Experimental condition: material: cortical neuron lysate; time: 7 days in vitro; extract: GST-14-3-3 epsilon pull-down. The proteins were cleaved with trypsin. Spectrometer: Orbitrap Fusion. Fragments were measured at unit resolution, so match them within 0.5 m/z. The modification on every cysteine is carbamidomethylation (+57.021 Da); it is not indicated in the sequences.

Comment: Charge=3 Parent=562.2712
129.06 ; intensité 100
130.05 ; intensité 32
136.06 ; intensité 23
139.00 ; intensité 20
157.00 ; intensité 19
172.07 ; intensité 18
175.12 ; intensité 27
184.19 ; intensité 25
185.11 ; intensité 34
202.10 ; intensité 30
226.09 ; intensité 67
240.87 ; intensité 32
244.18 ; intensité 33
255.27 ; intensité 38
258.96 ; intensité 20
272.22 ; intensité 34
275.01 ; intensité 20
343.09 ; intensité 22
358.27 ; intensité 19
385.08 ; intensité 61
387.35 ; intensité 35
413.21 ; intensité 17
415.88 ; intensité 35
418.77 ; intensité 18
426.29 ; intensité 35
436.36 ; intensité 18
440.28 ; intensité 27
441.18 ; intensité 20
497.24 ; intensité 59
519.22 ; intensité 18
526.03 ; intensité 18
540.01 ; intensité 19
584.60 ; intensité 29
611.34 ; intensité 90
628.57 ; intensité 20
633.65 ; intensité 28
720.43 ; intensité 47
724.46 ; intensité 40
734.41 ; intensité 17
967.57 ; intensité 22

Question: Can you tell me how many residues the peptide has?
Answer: The peptide has 18 residues.

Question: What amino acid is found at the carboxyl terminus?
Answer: Arginine, R.

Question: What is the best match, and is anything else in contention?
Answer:
1. GGSGGNSSNDKLNGPAPR (prob. 0.99)

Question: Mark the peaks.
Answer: 172.07 y3²⁺; 175.12 y1; 202.10 b3; 272.22 y2; 343.09 y3; 413.21 b6-NH3 or y12-H2O³⁺; 440.28 y4; 497.24 y5; 611.34 y6; 628.57 y12²⁺; 724.46 y7; 967.57 y9

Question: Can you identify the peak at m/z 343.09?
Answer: Ion: y3. m/z: 343.09. Corresponds to the last 3 residues (APR), charge 1+.

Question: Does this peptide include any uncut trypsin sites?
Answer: Cleavage was missed after K11, for a total of 1.